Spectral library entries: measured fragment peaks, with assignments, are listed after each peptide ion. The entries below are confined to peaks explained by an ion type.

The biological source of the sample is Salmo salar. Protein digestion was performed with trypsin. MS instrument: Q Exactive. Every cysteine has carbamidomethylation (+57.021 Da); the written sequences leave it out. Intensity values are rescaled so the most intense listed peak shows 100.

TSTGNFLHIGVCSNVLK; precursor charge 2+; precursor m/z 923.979
251.1507 12 int LH
260.1971 47 y2
407.2385 7 int HIGV
560.3449 9 y5
563.8054 8 y10++
608.2697 15 b6
703.3492 10 b7-H2O
720.3688 41 y6
744.8524 12 b14++
830.4194 41 a8
840.4036 15 b8-H2O
858.4098 68 b8
876.4608 100 y8
953.4910 27 b9-H2O
971.5009 49 b9
989.5401 77 y9
1028.5054 12 b10
1126.5979 89 y10
1239.6925 34 y11
1488.6798 32 b14
Confidence: confident, 99%